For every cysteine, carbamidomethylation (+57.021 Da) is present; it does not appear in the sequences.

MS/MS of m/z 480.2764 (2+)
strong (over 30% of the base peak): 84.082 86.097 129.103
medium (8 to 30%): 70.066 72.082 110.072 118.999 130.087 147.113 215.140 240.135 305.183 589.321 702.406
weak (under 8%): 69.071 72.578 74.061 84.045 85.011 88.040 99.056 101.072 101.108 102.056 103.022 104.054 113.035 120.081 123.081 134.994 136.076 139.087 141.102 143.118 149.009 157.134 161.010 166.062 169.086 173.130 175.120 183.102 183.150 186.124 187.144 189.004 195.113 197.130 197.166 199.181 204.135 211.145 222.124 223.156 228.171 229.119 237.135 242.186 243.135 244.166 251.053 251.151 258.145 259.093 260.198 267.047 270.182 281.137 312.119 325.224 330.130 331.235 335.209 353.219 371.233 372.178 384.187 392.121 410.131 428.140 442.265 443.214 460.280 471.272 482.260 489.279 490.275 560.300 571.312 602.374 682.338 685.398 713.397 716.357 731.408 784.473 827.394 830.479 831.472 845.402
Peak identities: 86.097 (imm(L/I)); 129.103 (y1-H2O+); 84.082 (imm(K-NH3)); 147.113 (y1+); 240.135 (b2-H2O+); 130.087 (y1-NH3+); 702.406 (y6+); 589.321 (y5+); 102.056 (a1+); 260.198 (y2+); 331.235 (y3+); 460.280 (y4+); 443.214 (internal IEEA); 471.272 (prec-H2O++); 84.045 (imm(E-H2O)); 101.108 (imm(K)); 353.219 (b3-H2O+); 330.130 (internal EEA); 372.178 (internal IEE); 571.312 (y5-H2O+); 258.145 (b2+); 312.119 (internal EEA-H2O); 242.186 (y2-H2O+); 371.233 (b3+); 682.338 (b6-H2O+); 482.260 (b4-H2O+); 442.265 (y4-H2O+)
Leading candidate: EKIEEALK, 0.99
Chemical formula: C42H74N10O15 | Theoretical neutral mass: 958.5335 Da | Error: +4.9 ppm | Share of listed intensity explained: 60% | Bond coverage: 6 of 7 | Observed mass: 958.538 Da

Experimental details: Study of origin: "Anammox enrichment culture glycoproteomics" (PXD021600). Species in the dataset: Candidatus Kuenenia stuttgartensis and Candidatus Brocadia sapporoensis. Sample conditions: material: enrichment culture biomass. The protease here was trypsin. Which instrument and fragmentation? Q Exactive and HCD.